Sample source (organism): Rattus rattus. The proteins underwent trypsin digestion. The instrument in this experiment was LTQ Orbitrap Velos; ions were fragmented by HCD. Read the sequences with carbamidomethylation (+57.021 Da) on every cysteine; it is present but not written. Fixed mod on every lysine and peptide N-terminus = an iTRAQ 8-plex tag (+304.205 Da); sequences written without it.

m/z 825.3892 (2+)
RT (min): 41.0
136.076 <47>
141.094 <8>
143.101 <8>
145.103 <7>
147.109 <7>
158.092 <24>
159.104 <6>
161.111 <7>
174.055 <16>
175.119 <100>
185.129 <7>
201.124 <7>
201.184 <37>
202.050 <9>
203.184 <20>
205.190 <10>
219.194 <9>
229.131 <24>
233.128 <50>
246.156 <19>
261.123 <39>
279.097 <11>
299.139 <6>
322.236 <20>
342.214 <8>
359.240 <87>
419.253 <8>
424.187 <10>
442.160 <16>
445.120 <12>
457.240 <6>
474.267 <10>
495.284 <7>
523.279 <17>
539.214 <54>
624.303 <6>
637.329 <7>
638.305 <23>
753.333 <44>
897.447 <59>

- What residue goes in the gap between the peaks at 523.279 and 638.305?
  Observed 115.026, residue mass 115.027, matched to aspartate (D).

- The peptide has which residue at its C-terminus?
  It is arginine (R).

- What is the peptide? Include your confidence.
  - W[+31.9898]DDPYYDIAR - 90%

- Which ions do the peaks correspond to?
  136.076 [imm Y]; 158.092 [y(1)-NH3]; 175.119 [y(1)]; 185.129 [IA internal]; 229.131 [y(2)-NH3]; 233.128 [PY-CO internal]; 246.156 [y(2)]; 261.123 [PY internal]; 279.097 [YD internal]; 342.214 [y(3)-NH3]; 359.240 [y(3)]; 424.187 [PYY internal]; 442.160 [YYD internal]; 457.240 [y(4)-NH3]; 474.267 [y(4)]; 495.284 [a(1)]; 523.279 [b(1)]; 539.214 [DPYY internal]; 637.329 [y(5)]; 638.305 [b(2)]; 753.333 [b(3)]; 897.447 [y(7)]

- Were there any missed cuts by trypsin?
  None present.

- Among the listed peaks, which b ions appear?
  b1, b2 and b3.

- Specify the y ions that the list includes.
  y1, y2, y3, y4, y5 and y7.

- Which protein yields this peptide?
  Rho GTPase activating protein 1 (Arhgap1, A0A0G2JYR5, Rattus norvegicus), residues 156 to 165; it is shared, with other genes numbering 1.